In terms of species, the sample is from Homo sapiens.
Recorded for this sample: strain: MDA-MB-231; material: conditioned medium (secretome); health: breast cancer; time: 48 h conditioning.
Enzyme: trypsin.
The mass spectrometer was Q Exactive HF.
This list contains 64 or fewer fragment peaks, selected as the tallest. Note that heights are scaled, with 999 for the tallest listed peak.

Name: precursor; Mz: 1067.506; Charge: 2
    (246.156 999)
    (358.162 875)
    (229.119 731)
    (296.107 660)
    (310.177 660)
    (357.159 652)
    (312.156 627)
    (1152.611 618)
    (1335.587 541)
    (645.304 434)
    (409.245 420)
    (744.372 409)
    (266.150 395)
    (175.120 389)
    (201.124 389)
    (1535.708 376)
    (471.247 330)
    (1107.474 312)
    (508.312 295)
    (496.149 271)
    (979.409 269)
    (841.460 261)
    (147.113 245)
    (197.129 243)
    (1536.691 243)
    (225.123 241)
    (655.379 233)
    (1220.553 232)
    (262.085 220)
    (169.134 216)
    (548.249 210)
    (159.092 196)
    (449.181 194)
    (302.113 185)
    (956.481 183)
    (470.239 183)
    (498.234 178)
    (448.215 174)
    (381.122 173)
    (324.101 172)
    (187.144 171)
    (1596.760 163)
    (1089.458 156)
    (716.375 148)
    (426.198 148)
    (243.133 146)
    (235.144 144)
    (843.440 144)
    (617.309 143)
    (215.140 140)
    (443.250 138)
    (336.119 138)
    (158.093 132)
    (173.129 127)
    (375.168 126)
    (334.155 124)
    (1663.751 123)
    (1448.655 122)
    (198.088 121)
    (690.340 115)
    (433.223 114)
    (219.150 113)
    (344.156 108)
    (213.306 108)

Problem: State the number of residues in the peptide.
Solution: Length: 18 residues.

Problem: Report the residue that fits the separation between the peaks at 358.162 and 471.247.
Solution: For a gap of 113.085, the match is leucine or isoleucine (L/I), with residue mass 113.084.

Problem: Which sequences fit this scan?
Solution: (ac)-SLDIQSLDIQC(cam)EELSDAR
Match confidence: near certain

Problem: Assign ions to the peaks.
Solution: {"246.156": "y2", "358.162": "b3", "1335.587": "y11", "175.120": "y1", "1535.708": "y13", "471.247": "b4", "1107.474": "y9", "979.409": "y8", "225.123": "b2-H2O", "1220.553": "y10", "448.215": "y4", "1089.458": "y9-H2O", "243.133": "b2", "215.140": "a2", "443.250": "a4", "158.093": "y1-NH3", "1663.751": "y14", "1448.655": "y12", "690.340": "y6", "344.156": "y3-NH3"}

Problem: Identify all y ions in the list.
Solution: y1, y2, y4, y6, y8, y9, y10, y11, y12, y13 and y14.

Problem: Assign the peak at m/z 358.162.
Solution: You are looking at b3 at m/z 358.162, which corresponds to the first 3 residues (SLD), charge 1+.

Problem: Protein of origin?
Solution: Ribonuclease inhibitor (RNH1, P13489), residues 2 to 19.

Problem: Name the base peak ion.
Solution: m/z 246.156 is assigned as y2, that is, the last 2 residues (AR), charge 1+.